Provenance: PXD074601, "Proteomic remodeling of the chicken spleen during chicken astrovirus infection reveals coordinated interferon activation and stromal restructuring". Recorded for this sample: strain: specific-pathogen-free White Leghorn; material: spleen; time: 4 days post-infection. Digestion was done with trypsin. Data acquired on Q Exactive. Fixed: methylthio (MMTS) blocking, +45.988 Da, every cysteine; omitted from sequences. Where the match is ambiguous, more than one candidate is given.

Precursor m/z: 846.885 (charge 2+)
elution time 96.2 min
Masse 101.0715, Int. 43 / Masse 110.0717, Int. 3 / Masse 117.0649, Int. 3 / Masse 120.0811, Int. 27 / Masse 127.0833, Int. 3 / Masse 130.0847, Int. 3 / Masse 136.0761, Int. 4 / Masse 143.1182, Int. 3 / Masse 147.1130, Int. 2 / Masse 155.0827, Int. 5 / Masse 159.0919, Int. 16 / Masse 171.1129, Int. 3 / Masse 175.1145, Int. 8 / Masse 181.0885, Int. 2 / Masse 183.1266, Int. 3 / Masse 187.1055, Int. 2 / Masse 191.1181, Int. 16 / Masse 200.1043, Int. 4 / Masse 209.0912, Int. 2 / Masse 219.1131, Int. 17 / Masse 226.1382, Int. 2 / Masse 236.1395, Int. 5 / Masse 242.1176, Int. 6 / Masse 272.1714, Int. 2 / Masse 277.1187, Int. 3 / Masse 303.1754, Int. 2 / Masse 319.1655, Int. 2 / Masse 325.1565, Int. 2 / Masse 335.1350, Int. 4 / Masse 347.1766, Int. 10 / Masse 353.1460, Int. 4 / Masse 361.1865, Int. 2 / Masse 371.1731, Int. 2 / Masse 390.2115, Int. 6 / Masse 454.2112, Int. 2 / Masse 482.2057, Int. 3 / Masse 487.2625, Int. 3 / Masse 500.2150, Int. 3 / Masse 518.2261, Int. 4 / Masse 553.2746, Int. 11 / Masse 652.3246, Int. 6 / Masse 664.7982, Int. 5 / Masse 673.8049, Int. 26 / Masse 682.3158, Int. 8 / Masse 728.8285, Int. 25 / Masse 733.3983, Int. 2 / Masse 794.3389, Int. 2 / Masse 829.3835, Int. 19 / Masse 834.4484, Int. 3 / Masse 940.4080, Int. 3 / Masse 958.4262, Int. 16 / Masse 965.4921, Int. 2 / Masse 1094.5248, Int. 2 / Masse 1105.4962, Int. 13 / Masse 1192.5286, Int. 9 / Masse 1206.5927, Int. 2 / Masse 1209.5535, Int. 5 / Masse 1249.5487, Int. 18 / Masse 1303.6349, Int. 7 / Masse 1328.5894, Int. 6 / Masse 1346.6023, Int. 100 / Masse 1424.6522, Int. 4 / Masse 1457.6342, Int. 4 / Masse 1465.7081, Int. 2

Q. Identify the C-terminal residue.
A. The residue is arginine (R).

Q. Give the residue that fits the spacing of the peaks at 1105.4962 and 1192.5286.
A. The two peaks differ by 87.0324; this matches serine (S), residue mass 87.0320.

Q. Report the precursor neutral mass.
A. It is 1691.755 Da, since (m/z − 1.00728) × 2 gives that value.

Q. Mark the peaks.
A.
303.1754  y(2) +QR
390.2115  y(3) +S
553.2746  y(4) +Y
682.3158  y(5) +E
829.3835  y(6) +F
958.4262  y(7) +E
1105.4962  y(8) +F
1192.5286  y(9) +S
1249.5487  y(10) +G
1346.6023  y(11) +P
673.8049  y(11)²⁺
219.1131  b(2) +FA
940.4080  y(7)-H2O
1328.5894  y(11)-H2O
664.7982  y(11)-H2O²⁺
1457.6342  y(12)-NH3
728.8285  y(12)-H2O²⁺
191.1181  a(2)
155.0827  internal-PG
200.1043  internal-AQ
277.1187  internal-FE
518.2261  internal-PGSFE
101.0715  immonium Q
120.0811  immonium F
136.0761  immonium Y

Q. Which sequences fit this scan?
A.
* FAQPGSFEFEYSQR (very high, 99%)